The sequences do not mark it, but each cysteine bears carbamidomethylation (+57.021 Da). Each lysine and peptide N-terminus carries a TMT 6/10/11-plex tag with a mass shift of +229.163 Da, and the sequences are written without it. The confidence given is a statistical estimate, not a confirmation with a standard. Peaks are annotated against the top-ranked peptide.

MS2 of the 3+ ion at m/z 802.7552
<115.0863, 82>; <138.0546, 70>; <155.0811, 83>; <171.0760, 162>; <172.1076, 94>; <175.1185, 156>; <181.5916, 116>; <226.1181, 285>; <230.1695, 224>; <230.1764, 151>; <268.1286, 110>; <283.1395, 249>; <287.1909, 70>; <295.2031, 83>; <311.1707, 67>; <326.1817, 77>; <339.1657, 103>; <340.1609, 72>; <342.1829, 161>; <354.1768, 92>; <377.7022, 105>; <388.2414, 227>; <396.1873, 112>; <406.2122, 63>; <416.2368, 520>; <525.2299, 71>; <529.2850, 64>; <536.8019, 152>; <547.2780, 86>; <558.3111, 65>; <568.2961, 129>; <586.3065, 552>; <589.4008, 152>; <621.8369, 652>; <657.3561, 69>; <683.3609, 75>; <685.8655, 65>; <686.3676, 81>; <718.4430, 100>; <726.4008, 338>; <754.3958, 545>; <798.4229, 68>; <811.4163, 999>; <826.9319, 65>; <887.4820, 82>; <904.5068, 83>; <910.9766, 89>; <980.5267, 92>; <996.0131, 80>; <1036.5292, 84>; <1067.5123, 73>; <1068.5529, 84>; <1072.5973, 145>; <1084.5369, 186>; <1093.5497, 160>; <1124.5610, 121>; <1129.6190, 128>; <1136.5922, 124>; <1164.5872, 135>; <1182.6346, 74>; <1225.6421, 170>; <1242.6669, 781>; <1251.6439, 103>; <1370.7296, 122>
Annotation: 175.1185 y(1) | 589.4008 y(3) | 295.2031 y(3)(2+) | 718.4430 y(4) | 904.5068 y(6) | 1072.5973 y(8) | 536.8019 y(8)(2+) | 1129.6190 y(9) | 1242.6669 y(10) | 621.8369 y(10)(2+) | 657.3561 y(11)(2+) | 1370.7296 y(12) | 685.8655 y(12)(2+) | 798.4229 y(14)(2+) | 826.9319 y(15)(2+) | 910.9766 y(17)(2+) | 996.0131 y(19)(2+) | 287.1909 b(1) | 416.2368 b(2) | 529.2850 b(3) | 586.3065 b(4) | 683.3609 b(5) | 754.3958 b(6) | 811.4163 b(7) | 1036.5292 b(9) | 1093.5497 b(10) | 1164.5872 b(11) | 887.4820 y(6)-NH3 | 1225.6421 y(10)-NH3 | 568.2961 b(4)-H2O | 388.2414 a(2) | 558.3111 a(4) | 726.4008 a(6) | 1136.5922 a(11) | 155.0811 int(GP) | 171.0760 int(P[+15.9949]G) | 226.1181 int(PQ) | 268.1286 int(P[+15.9949]GP) | 283.1395 int(GPQ) | 339.1657 int(P[+15.9949]GPA) | 340.1609 int(GPQG) | 354.1768 int(AGPQ) | 396.1873 int(P[+15.9949]GPAG) | 525.2299 int(P[+15.9949]GPAGE) | 230.1695 intact tag | 686.3676 y(12)(2+) isotope
Sequence: GEP[+15.9949]GPAGPQGAP[+15.9949]GPAGEEGKR 0.90
Modifications: oxidation on P3 and oxidation on P12
Molecular formula: C96[13C]8H166N28[15N]2O35
Calculated mass: 2405.2341 Da
Explained intensity: 83%
Bonds covered: 16 of 20
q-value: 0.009
Residues whose order the peaks leave open: P8-Q9, P14-A15, G16-E17, G19-K20

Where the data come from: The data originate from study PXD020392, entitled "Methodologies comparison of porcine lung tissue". Source species: Sus scrofa domesticus. Sample conditions: material: lung tissue; tmt mix: control and hydrogen sulfide inhalation lung samples; fraction: fraction 4. Proteins were subjected to digestion with trypsin. Acquisition: HCD on Orbitrap Fusion Lumos.